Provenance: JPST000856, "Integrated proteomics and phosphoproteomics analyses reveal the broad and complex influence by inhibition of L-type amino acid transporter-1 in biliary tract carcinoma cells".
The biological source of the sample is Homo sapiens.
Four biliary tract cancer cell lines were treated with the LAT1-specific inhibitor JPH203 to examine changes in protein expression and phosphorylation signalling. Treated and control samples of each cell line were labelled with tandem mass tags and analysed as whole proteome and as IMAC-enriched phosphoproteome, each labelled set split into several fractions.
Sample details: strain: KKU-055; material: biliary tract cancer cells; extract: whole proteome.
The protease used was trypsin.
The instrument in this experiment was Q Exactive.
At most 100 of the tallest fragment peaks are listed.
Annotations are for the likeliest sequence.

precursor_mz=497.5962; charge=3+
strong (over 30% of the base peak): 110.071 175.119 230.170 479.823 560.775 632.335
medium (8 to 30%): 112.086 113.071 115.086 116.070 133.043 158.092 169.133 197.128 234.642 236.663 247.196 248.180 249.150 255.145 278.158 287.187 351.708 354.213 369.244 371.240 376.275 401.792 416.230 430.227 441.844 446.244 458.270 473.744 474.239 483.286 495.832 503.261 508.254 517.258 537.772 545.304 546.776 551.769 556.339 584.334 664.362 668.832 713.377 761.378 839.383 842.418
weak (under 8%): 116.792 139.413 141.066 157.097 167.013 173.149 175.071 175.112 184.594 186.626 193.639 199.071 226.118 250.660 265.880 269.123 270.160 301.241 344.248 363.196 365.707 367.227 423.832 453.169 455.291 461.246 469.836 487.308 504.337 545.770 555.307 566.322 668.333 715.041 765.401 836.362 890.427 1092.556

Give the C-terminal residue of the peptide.
Arginine, written R.

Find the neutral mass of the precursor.
1489.767 Da, calculated as (m/z − 1.00728) × 3.

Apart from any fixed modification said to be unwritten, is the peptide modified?
Yes, report a TMT 6/10/11-plex tag on the N-terminus.

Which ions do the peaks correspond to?
175.119 is y1; 230.170 is whole tag; 632.335 is y6; 560.775 is b8^2+; 371.240 is y3; 354.213 is y3-17; 551.769 is b8-18^2+; 158.092 is y1-17; 545.304 is y5; 584.334 is b3-17; 713.377 is b4-17; 112.086 is Imm-R-17; 508.254 is b7-18^2+; 517.258 is b7^2+; 761.378 is y7; 483.286 is b2-17; 430.227 is b5^2+; 458.270 is y4; 473.744 is b6^2+; 842.418 is b5-17; 193.639 is b1^2+; 890.427 is y8; 250.660 is b2^2+; 365.707 is b4^2+

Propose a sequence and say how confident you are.
[TMT6plex]-RNTEESSSPVR 99%

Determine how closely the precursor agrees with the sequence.
The theoretical m/z is 497.5969, which gives an error of -1.3 ppm.

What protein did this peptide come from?
Zinc finger CCCH domain-containing protein 13 (ZC3H13, Q5T200), residues 103 to 113.

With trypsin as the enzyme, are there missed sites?
The chain stayed uncut after R1, which makes 1.